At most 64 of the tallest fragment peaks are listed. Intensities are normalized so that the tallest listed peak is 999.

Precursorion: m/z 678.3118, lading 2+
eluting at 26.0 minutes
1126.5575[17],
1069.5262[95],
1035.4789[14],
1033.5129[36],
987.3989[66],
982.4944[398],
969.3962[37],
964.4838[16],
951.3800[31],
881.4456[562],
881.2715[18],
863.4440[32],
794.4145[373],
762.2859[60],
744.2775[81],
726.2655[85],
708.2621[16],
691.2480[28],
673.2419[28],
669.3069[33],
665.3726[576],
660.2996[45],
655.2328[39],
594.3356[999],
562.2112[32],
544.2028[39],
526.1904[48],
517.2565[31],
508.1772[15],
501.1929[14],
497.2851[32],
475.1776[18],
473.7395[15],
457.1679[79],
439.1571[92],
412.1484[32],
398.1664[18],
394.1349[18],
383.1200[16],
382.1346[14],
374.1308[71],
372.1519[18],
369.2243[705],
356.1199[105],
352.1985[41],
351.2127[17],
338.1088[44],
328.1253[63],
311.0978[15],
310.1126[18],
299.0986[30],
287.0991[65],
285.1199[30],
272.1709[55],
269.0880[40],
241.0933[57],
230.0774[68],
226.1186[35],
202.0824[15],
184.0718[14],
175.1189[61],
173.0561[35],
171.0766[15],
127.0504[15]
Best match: GDGGSTSEAPQPPR
ID confidence: 99%
Mods: none
Formula: C54H86N18O23
Calculated mass: 1354.6113 Da
Precursor mass error: -1.7 ppm
Explained intensity: 84%
From protein: Mortality factor 4-like protein 2 (MORF4L2, Q15014)
Location: 86-99
Species: Homo sapiens
Explained peaks: 173.0561 -> b2; 175.1189 -> y1; 202.0824 -> a3; 226.1186 -> int. PQ; 230.0774 -> b3; 269.0880 -> b4-H2O; 272.1709 -> y2; 287.0991 -> b4; 351.2127 -> y3-H2O; 352.1985 -> y3-NH3; 356.1199 -> b5-H2O; 369.2243 -> y3; 374.1308 -> b5; 457.1679 -> b6-H2O; 475.1776 -> b6; 497.2851 -> y4; 544.2028 -> b7-H2O; 562.2112 -> b7; 594.3356 -> y5; 665.3726 -> y6; 669.3069 -> precursor-H2O^2; 673.2419 -> b8-H2O; 691.2480 -> b8; 744.2775 -> b9-H2O; 762.2859 -> b9; 794.4145 -> y7; 863.4440 -> y8-H2O; 881.4456 -> y8; 964.4838 -> y9-H2O; 969.3962 -> b11-H2O; 982.4944 -> y9; 987.3989 -> b11; 1069.5262 -> y10; 1126.5575 -> y11

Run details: The origin of the sample is Homo sapiens. Which fragmentation method? HCD.